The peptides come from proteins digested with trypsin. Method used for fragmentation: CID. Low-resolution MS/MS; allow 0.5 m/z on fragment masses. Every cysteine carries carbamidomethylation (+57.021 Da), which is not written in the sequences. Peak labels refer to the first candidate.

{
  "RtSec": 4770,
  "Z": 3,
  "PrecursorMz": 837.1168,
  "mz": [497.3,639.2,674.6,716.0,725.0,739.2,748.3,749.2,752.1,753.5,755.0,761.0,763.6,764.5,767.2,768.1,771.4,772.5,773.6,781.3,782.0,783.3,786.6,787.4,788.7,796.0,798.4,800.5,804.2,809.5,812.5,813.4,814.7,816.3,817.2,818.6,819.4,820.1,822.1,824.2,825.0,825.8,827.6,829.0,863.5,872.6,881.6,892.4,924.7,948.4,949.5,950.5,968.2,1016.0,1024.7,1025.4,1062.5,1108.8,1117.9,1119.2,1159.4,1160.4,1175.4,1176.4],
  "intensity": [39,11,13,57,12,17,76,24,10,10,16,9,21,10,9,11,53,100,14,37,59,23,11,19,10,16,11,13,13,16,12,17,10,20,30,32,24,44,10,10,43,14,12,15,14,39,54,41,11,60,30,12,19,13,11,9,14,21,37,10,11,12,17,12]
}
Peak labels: y(6) at 748.3; y(8) +LS at 948.4; y(16)^2 at 924.7; y(17)^2 +S at 968.2; y(18)^2 +I at 1024.7; b(7) at 809.5; b(9) +RP at 1062.5; b(11)^2 +TL at 639.2; b(12)^2 +A at 674.6; b(14)^2 +TI at 781.3; b(16)^2 +LS at 881.6; b(14)-18^2 or y(14)^2 at 772.5; b(20)-18^2 or y(20)-18^2 at 1108.8; y(20)^2 or b(20)^2 at 1117.9; y(6) M+1 at 749.2; y(8) M+1 at 949.5
Potential peptides:
  FQSVISFRPTLATILSPEVM[+15.9949]EK (confidence 99%)
Molecular formula: C114H185N27O34S | Error: -0.5 ppm | Matched intensity: 36% | Backbone bonds with an ion: 9 of 21 | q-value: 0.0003 | Order taken from the database: F1-V4, R8-P9, T10-L11, T13-I14, L15-S16, P17-K22